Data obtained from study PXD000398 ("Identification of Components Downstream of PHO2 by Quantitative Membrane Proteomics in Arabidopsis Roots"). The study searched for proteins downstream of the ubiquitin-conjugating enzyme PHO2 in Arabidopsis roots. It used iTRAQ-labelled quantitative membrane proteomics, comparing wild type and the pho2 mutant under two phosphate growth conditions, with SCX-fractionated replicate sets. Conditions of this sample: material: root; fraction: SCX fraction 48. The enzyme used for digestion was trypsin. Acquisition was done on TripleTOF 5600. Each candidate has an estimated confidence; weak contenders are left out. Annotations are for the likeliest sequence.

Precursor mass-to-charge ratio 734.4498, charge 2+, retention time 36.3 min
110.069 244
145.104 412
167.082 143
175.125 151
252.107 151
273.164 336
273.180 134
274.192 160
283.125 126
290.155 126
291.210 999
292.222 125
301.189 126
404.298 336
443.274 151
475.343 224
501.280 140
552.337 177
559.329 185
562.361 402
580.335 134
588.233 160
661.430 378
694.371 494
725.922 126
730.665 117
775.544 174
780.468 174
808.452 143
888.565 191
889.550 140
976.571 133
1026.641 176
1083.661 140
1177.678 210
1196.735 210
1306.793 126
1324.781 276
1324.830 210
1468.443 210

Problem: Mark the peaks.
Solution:
110.069: imm H
252.107: int. HN
273.164: b1
274.192: y1-17
291.210: y1
404.298: y2
443.274: b3
475.343: y3
552.337: a4
562.361: y4
580.335: b4
661.430: y5
694.371: b5
725.922: p-17^2
888.565: y7
1177.678: b10

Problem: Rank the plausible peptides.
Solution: [iTRAQ4plex]-QLGHNLVSALK[iTRAQ4plex]
Probability correct: 99%
Competing matches: nothing close

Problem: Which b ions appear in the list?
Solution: b1, b3, b4, b5 and b10.

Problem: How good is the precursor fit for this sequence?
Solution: Theoretical m/z 734.4479; mass error +2.6 ppm.

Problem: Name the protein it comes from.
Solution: Outer membrane OMP85 family protein (C24_LOCUS21258, A0A5S9Y1Z2), residues 278 to 288; number of other genes with the same peptide: 2.

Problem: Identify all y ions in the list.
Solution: y1, y2, y3, y4, y5 and y7.